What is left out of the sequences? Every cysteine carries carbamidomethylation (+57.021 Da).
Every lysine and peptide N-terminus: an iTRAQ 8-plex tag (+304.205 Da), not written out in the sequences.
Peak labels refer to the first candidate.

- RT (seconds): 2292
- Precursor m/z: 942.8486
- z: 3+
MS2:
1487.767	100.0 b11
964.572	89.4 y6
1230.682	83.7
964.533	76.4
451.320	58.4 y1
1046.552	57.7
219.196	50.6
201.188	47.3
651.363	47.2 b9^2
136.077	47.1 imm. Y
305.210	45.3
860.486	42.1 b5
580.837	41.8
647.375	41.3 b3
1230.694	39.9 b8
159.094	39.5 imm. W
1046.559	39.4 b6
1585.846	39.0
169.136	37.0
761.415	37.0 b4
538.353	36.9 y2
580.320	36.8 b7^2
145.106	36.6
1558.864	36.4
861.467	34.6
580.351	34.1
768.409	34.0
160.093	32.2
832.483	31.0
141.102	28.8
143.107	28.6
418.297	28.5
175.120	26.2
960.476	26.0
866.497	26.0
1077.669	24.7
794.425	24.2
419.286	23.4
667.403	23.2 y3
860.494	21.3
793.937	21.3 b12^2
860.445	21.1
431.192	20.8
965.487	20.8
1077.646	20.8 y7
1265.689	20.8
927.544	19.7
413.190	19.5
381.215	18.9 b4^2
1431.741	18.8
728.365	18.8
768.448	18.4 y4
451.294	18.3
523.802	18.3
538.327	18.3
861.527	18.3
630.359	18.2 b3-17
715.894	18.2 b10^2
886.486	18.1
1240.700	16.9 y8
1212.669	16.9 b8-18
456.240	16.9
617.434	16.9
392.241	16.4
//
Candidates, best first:
  RADNVWLAAEGVYLPVTESK (99%)
PTMs: only the fixed ones
Calculated monoisotopic mass: 2825.5537 Da
Error: -10.5 ppm
Bonds covered: 16 of 19
Protein's organism: Arachis hypogaea

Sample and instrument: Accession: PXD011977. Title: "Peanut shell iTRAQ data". Material from Arachis hypogaea was analysed. Sample conditions: run type: fraction series; material: shell; extract: high-pH reversed-phase peptide fraction; itraq channels: mixed treatment conditions. Proteins were proteolysed with trypsin. Instrument: TripleTOF 5600.